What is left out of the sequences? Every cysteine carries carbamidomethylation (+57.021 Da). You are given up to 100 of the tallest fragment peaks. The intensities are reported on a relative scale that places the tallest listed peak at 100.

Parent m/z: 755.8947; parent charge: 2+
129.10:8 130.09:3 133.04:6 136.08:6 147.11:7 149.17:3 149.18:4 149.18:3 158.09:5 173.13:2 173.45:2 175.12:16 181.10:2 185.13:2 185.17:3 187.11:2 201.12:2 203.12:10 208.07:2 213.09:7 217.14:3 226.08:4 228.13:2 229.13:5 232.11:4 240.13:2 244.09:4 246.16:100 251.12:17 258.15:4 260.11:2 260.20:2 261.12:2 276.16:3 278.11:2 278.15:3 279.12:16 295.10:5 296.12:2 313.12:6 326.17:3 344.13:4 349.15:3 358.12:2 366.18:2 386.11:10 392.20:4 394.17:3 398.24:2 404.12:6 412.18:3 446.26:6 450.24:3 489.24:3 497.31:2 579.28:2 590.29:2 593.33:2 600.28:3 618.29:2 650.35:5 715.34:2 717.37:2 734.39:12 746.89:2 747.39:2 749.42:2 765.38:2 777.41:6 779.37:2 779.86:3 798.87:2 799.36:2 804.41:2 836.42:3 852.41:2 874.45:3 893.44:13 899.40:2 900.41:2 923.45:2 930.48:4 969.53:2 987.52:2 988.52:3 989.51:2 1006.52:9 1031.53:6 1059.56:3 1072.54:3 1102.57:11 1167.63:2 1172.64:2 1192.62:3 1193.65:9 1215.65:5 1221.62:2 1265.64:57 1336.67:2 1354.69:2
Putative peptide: FMIATGRPYLDAR
How sure: 0.99
Next best: none
Calculated mass: 1509.7762 Da | Intensity explained: 52% | From protein: Cof-like hydrolase (HMPREF0397_0693, D5RBV8) | Location: 39-51
Marked peaks: 246.16 y2, 1265.64 b11, 251.12 a2, 279.12 b2, 175.12 y1, 734.39 y6, 1102.57 y10-NH3, 1031.53 y9-NH3, 136.08 Imm-Y, 777.41 b7, 1215.65 y11-NH3, 229.13 y2-NH3, 158.09 y1-NH3, 392.20 b3, 930.48 y8-NH3, 489.24 internal-PYLD, 747.39 parent-H2O++ iso1, 261.12 internal-PY, 185.13 internal-IA, 746.89 parent-H2O++, 749.42 a7, 1336.67 b12
Probable second peptide in the scan: M[Oxidation]PDLNASSVETAMK [z=2] - 147.11 y1, 278.15 y2, 450.24 y4, 579.28 y5, 765.38 y7, 852.41 y8, 923.45 y9

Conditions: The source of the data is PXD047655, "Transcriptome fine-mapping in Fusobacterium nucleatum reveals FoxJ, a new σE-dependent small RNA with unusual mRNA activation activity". Organism: Fusobacterium nucleatum subsp. nucleatum ATCC 23726. Sample details: strain: ATCC 23726; material: cells; genome: NZ_CP028109.1. enzyme=trypsin. The peptide ions were fragmented by HCD; the mass spectrometer was Orbitrap Fusion.